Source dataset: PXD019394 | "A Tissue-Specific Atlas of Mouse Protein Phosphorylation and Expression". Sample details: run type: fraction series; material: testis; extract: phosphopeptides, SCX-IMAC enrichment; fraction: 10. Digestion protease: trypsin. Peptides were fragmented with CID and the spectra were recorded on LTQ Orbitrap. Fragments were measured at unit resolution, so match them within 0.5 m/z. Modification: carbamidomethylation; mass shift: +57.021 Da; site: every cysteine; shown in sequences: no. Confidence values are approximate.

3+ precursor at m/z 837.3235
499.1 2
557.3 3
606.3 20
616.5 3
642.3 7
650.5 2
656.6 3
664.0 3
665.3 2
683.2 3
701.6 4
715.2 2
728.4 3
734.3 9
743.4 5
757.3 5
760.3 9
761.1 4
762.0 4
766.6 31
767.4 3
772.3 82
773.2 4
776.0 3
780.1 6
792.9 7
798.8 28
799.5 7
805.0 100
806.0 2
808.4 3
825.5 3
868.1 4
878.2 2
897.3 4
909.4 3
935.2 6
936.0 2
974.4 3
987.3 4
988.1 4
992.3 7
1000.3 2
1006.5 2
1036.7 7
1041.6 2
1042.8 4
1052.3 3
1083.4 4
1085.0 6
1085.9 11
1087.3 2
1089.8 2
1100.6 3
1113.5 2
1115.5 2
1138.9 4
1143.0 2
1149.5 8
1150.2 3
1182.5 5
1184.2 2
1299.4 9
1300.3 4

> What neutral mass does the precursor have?
It comes to 2508.949 Da, via (m/z − 1.00728) × 3.

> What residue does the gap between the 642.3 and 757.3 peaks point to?
gap=115.0; residue=aspartate (D); residue mass=115.0

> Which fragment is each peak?
606.3 [y10 2+] | 992.3 [y16 2+] | 1085.9 [y18 2+ +GE] | 1149.5 [y19 2+ +K] | 766.6 [y19 3+] | 642.3 [b6] | 757.3 [b7 +D] | 1083.4 [b9 +YY] | 1299.4 [b11 +TD] | 743.4 [b13 2+ +GE] | 1182.5 [b20 2+] | 1113.5 [y10-H3PO4] | 557.3 [y10-H3PO4 2+] | 665.3 [y12-H3PO4 2+] | 734.3 [b13-H2O 2+] | 798.8 [b14-H2O 2+] | 805.0 [parent-H3PO4 3+] | 1300.3 [b11 M+1]

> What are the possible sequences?
IVKGEDDYYTDGEES(+79.97)S(+79.97)DDGKK
Match confidence: firm

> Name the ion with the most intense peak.
mz=805.0; ion=parent-H3PO4 3+; description=the whole peptide after loss of phosphoric acid